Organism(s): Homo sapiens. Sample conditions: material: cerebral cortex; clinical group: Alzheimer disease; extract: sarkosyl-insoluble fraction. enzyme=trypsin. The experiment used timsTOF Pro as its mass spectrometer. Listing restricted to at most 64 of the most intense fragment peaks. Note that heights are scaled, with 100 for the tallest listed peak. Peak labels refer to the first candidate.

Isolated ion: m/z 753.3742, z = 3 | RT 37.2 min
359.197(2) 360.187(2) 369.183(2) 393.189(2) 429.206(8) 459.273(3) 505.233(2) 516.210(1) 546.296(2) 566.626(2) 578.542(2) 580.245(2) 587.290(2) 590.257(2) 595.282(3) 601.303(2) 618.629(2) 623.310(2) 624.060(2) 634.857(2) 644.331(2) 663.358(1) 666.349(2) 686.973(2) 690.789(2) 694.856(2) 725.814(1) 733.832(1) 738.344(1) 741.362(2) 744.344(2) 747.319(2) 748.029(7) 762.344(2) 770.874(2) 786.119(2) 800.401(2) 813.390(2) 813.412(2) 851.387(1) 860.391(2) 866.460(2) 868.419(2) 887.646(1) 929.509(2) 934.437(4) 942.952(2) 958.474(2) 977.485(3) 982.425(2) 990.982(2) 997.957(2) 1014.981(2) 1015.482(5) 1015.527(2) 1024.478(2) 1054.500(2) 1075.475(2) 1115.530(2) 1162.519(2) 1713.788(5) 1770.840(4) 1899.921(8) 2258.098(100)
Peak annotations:
* 459.273 = y5
* 546.296 = y6
* 429.206 = y8++
* 1899.921 = y18
* 1014.981 = y19++
* 359.197 = b3
* 934.437 = b8
* 601.303 = b11++
Suggested sequence: TKEQFGQDGPITVHC[+71.0371]SAGVGR
Conf.: good, 90%
Runners-up: n/a
Modified residues: propionamide on C15; Chemical formula: C95H152N30O32S; Monoisotopic mass: 2257.0910 Da; Error: +4.3 ppm; Matched intensity: 13%; Bonds covered: 7 of 20; From protein: Receptor-type tyrosine-protein phosphatase F (PTPRF, P10586); Organism: Homo sapiens; Stretches of unproven order: T1-K2, Q4-D8, G9-I11, T12-V13, H14-C15, A17-R21